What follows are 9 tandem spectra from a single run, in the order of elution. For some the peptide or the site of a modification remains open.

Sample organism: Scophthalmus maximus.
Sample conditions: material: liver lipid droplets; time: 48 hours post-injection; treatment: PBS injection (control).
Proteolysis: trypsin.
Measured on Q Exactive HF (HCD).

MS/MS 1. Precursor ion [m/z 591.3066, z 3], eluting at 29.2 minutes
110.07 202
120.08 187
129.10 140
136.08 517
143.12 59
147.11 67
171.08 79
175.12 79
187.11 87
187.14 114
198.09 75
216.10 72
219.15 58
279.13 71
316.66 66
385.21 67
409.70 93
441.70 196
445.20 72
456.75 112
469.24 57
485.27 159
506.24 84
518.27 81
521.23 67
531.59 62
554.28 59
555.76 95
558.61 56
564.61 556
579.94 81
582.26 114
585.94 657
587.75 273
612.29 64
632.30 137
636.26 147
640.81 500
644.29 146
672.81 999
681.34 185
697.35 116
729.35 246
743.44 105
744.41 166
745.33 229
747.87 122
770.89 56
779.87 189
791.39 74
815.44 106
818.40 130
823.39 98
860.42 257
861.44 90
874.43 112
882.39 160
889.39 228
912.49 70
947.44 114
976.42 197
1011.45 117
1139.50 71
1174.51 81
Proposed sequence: VRPASSFDPAADAQALR
Certainty: moderate, 65%
Ion assignments: 120.08 is b_2-NH3++ | 175.12 is y_1+ | 456.75 is y_9++ | 744.41 is y_7+ | 815.44 is y_8+ | 860.42 is b_8+ | 912.49 is y_9+

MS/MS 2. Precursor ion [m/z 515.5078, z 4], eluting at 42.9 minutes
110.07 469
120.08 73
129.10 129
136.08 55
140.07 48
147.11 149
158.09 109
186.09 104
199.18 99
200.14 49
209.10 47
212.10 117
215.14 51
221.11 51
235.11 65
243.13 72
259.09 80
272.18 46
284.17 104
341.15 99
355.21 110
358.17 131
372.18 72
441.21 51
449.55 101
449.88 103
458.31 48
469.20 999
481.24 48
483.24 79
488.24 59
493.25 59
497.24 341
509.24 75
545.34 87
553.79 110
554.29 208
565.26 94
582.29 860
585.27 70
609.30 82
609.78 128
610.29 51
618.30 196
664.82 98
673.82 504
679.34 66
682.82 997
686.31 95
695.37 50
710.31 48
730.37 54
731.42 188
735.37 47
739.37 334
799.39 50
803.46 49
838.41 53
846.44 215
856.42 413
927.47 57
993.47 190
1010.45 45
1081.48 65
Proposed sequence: QT(-18.01)EQLIEEIHGLTDDAHK
Certainty: moderate, 70%
Could also be: QTE(-18.01)QLIEEIHGLTDDAHK, very low, 15%
Ion assignments, assuming the first: 110.07 is immonium H | 129.10 is y_1-H2O+ | 147.11 is y_1+ | 209.10 is int AH | 212.10 is b_2+ | 215.14 is int LT | 243.13 is int IE | 259.09 is int EE | 284.17 is y_2+ | 341.15 is b_3+ | 355.21 is y_3+ | 372.18 is int IEE | 469.20 is b_4+ | 488.24 is y_9-H2O++ | 493.25 is y_13+++ | 497.24 is y_9++ | 509.24 is int EEIH | 553.79 is y_10++ | 565.26 is b_5-NH3+ | 582.29 is b_5+ | 585.27 is y_5+ | 609.30 is y_11-H2O++ | 618.30 is y_11++ | 673.82 is y_12-H2O++ | 682.82 is y_12++ | 686.31 is y_6+ | 695.37 is b_6+ | 730.37 is y_13-H2O++ | 739.37 is y_13++ | 799.39 is y_7+ | 838.41 is y_8-H2O+ | 856.42 is y_8+ | 993.47 is y_9+

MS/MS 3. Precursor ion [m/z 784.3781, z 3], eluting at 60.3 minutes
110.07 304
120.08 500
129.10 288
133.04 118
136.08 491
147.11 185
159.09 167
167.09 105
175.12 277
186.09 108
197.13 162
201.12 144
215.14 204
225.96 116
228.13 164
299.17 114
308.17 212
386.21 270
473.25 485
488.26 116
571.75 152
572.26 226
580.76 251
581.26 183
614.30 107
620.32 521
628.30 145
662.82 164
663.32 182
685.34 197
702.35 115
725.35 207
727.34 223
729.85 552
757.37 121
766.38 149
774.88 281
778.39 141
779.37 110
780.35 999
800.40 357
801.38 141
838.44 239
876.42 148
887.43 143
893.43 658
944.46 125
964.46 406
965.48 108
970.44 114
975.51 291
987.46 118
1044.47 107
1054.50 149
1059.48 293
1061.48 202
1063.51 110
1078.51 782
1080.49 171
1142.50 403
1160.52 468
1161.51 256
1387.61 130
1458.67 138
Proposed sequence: H(+57.02)LYTLDSGDTINALC(+57.02)FSPNR
Certainty: moderate, 65%
Ion assignments: 110.07 is immonium H | 120.08 is immonium F | 133.04 is immonium C(cam) | 136.08 is immonium Y | 167.09 is a_1+ | 175.12 is y_1+ | 186.09 is int NA | 197.13 is int TL-H2O | 215.14 is int TL | 299.17 is int INA | 308.17 is b_2+ | 386.21 is y_3+ | 473.25 is y_4+ | 571.75 is b_10-H2O++ | 580.76 is b_10++ | 620.32 is y_5+ | 628.30 is b_11-H2O++ | 729.85 is b_13++ | 780.35 is y_6+ | 800.40 is b_6+ | 876.42 is y_7-NH3+ | 887.43 is b_7+ | 893.43 is y_7+ | 944.46 is b_8+ | 964.46 is y_8+ | 1059.48 is b_9+ | 1061.48 is y_9-NH3+ | 1078.51 is y_9+ | 1080.49 is b_19-NH3++ | 1142.50 is b_10-H2O+ | 1160.52 is b_10+ | 1458.67 is b_13+

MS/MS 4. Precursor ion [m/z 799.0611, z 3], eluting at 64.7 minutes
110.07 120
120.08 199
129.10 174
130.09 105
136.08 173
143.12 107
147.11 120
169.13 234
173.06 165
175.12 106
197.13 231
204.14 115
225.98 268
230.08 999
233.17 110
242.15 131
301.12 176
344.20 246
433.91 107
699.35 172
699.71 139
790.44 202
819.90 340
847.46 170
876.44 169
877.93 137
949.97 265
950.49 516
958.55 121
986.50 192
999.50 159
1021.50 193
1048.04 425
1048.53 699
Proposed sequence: DGGAPVFLYEYQH(+57.02)APSFLQAK
Certainty: very low, 30%
Could also be: DGGAPVFLYE(+57.02)YQHAPSFLQAK, very low, 5%
Ion assignments, assuming the first: 110.07 is immonium H | 120.08 is immonium F | 129.10 is y_1-H2O+ | 130.09 is y_1-NH3+ | 136.08 is immonium Y | 147.11 is y_1+ | 169.13 is int PV-CO | 173.06 is b_2+ | 197.13 is int PV | 230.08 is b_3+ | 242.15 is int LQ | 301.12 is b_4+ | 344.20 is int PVF | 790.44 is y_7+ | 819.90 is y_13++ | 876.44 is y_14++ | 949.97 is y_15++ | 999.50 is y_16++ | 1048.04 is y_17++

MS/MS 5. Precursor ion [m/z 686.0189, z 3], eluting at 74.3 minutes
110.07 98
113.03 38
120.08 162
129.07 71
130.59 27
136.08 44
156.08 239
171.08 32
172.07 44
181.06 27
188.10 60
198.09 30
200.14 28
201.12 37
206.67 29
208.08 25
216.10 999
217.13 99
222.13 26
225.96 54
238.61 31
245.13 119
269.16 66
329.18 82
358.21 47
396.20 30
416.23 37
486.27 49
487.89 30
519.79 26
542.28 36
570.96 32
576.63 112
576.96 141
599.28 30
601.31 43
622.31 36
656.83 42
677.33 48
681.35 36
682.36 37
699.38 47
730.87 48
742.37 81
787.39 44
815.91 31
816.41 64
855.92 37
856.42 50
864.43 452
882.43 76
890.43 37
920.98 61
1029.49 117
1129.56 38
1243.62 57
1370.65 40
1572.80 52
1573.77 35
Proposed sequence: TNIPFLQNVFSNHQFLH
Certainty: very high, 99%
Share of listed intensity explained: 74%
Backbone bonds with an ion: 11 of 16
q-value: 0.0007
Ion assignments: 110.07 is immonium H | 120.08 is immonium F | 156.08 is y_1+ | 188.10 is a_2+ | 198.09 is b_2-H2O+ | 216.10 is b_2+ | 217.13 is int PF-CO | 245.13 is int PF | 269.16 is y_2+ | 329.18 is b_3+ | 358.21 is int IPF | 416.23 is y_3+ | 486.27 is int PFLQ | 576.63 is y_14+++ | 576.96 is y_14+++ 13C | 677.33 is y_11-NH3++ | 681.35 is y_5+ | 699.38 is int PFLQNV | 742.37 is y_12++ | 815.91 is y_13++ | 855.92 is y_14-NH3++ | 856.42 is y_14-NH3++ 13C | 864.43 is y_14++ | 882.43 is y_7+ | 920.98 is y_15++ | 1029.49 is y_8+ | 1370.65 is y_11+

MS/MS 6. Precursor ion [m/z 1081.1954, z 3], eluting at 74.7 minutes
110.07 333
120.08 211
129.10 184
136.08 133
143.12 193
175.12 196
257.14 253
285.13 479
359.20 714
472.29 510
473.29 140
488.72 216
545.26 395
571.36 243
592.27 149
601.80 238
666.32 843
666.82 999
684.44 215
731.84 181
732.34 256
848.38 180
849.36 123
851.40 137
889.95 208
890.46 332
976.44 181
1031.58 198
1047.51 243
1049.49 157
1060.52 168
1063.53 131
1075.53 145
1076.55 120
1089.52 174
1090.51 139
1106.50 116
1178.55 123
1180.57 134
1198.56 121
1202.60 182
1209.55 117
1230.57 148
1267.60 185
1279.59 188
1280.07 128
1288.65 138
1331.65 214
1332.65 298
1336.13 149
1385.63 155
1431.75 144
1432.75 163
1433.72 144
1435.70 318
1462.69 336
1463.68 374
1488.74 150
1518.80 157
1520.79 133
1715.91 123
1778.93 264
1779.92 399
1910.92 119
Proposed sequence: HFPDDHVQLLEMPYSGDDITM(+15.99)VIVLPSR picked at isotope +1
Certainty: very high, 99%
Share of listed intensity explained: 67%
Backbone bonds with an ion: 15 of 27
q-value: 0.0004
Ion assignments: 110.07 is immonium H | 120.08 is immonium F | 136.08 is immonium Y | 175.12 is y_1+ | 257.14 is a_2+ | 285.13 is b_2+ | 359.20 is y_3+ | 472.29 is y_4+ | 488.72 is b_8++ | 545.26 is b_9++ | 571.36 is y_5+ | 601.80 is b_10++ | 666.32 is b_11++ | 666.82 is b_11++ 13C | 684.44 is y_6+ | 731.84 is b_12++ | 732.34 is b_12++ 13C | 848.38 is b_7+ | 889.95 is y_16++ | 976.44 is b_8+ | 1031.58 is y_9+ | 1076.55 is y_19++ | 1089.52 is b_9+ | 1202.60 is b_10+ | 1331.65 is b_11+ | 1332.65 is b_11+ 13C | 1431.75 is y_13+ | 1432.75 is y_13+ 13C | 1462.69 is b_12+ | 1463.68 is b_12+ 13C | 1518.80 is y_14+ | 1778.93 is y_16+ | 1779.92 is y_16+ 13C

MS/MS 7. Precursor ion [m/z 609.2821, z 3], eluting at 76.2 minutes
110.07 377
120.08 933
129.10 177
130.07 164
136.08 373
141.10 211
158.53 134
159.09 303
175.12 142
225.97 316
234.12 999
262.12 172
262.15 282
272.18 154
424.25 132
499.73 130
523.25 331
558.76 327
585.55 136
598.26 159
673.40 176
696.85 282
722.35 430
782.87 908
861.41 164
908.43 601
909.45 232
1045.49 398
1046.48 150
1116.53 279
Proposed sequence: NFGDYLAHWLSMESR
Certainty: very high, 99%
Share of listed intensity explained: 75%
Backbone bonds with an ion: 8 of 14
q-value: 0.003
Ion assignments: 110.07 is immonium H | 120.08 is immonium F | 136.08 is immonium Y | 159.09 is immonium W | 175.12 is y_1+ | 234.12 is a_2+ | 262.12 is b_2+ | 262.15 is y_2+ | 523.25 is y_8++ | 558.76 is y_9++ | 696.85 is y_11++ | 722.35 is y_6+ | 782.87 is y_13++ | 908.43 is y_7+ | 1045.49 is y_8+ | 1116.53 is y_9+

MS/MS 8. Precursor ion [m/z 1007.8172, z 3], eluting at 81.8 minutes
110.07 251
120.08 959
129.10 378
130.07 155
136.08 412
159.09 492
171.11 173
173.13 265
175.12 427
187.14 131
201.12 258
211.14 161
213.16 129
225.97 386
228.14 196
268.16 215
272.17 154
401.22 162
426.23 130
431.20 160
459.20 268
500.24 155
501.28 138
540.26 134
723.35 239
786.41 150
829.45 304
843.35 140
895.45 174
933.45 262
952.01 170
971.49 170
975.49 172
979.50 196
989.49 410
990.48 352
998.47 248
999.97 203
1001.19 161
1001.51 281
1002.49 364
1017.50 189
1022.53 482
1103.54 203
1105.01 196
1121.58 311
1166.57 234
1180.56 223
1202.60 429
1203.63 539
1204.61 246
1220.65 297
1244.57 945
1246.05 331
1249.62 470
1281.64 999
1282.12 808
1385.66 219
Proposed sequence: WGNTPLDDAM(+15.99)QFGHDVVVSVLQEYQR picked at isotope +1
Certainty: moderate, 75%
Ion assignments: 110.07 is immonium H | 120.08 is immonium F | 136.08 is immonium Y | 159.09 is immonium W | 175.12 is y_1+ | 459.20 is b_4+ | 723.35 is y_5+ | 786.41 is y_13++ | 999.97 is b_18++ | 1017.50 is y_17-NH3++ | 1022.53 is y_8+ | 1121.58 is y_9+ | 1203.63 is y_10-NH3+ | 1220.65 is y_10+ | 1249.62 is y_22-CH4SO++ | 1281.64 is y_22++

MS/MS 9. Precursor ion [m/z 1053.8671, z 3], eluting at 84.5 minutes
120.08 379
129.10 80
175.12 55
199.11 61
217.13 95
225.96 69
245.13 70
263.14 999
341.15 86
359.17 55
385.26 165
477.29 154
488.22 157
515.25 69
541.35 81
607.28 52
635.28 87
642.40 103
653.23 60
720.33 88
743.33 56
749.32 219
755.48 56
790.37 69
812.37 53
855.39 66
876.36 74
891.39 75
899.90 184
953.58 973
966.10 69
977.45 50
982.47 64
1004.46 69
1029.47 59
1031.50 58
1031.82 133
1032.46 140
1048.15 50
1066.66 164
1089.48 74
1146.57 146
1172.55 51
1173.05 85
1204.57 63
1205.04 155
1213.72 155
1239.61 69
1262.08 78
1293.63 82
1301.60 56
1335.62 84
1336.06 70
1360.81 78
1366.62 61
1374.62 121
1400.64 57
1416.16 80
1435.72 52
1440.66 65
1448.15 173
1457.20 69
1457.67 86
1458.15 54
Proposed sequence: ADNTIFAHYIFM(+15.99)DNEFFLPTLTGVPLR picked at isotope +1
Certainty: very high, 98%
Share of listed intensity explained: 39%
Backbone bonds with an ion: 13 of 26
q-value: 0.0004
Ion assignments: 120.08 is immonium F | 175.12 is y_1+ | 385.26 is y_3+ | 477.29 is y_9++ | 515.25 is b_5+ | 541.35 is y_5+ | 642.40 is y_6+ | 755.48 is y_7+ | 891.39 is b_15-NH3++ | 899.90 is b_15++ | 953.58 is y_9+ | 1066.66 is y_10+ | 1146.57 is b_10+ | 1213.72 is y_11+ | 1293.63 is b_11+ | 1360.81 is y_12+ | 1440.66 is b_12+